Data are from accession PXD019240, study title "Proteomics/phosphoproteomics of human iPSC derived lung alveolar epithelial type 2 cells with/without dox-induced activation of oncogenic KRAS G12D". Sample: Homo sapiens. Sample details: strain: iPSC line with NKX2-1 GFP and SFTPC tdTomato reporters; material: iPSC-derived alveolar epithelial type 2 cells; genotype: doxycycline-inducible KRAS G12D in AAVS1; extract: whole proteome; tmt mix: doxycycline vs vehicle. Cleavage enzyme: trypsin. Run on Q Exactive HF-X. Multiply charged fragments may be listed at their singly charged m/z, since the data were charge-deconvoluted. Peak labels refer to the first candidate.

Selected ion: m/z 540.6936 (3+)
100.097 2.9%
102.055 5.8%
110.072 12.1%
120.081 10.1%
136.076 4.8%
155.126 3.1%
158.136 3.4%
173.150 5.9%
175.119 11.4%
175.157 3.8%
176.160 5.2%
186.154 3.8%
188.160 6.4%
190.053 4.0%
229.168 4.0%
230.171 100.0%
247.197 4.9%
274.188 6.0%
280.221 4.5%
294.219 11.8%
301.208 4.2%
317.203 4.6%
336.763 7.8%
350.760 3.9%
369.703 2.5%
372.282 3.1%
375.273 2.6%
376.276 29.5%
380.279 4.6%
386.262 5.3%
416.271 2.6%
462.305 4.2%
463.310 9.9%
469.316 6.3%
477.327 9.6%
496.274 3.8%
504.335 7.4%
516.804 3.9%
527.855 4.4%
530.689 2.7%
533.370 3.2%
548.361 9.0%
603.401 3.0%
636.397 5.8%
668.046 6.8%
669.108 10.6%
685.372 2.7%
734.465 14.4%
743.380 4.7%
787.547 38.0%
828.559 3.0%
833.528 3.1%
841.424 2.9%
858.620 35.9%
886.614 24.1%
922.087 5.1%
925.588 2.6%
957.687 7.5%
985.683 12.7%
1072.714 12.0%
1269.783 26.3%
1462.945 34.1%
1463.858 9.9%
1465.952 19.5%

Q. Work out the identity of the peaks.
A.
  376.276 y_1 +K[TMT6plex]
  477.327 y_2 +T
  548.361 y_3 +A
  734.465 y_5 +VS
  833.528 y_6 +V
  294.219 b_1^2 +[TMT6plex]-K[TMT6plex]
  350.760 b_2^2 +I
  787.547 b_3 +S
  886.614 b_4 +V
  985.683 b_5 +V
  1072.714 b_6 +S
  527.855 b_6-H2O^2
  858.620 a_4
  957.687 a_5
  230.171 tag ion

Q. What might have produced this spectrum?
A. [TMT6plex]-K[TMT6plex]ISVVSATK[TMT6plex]
How sure: 0.99

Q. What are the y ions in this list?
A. y1, y2, y3, y5 and y6.

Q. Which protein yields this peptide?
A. Apoptotic chromatin condensation inducer in the nucleus (ACIN1, Q9UKV3), residues 823 to 831.

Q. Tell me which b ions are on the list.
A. b1, b2, b3, b4, b5 and b6.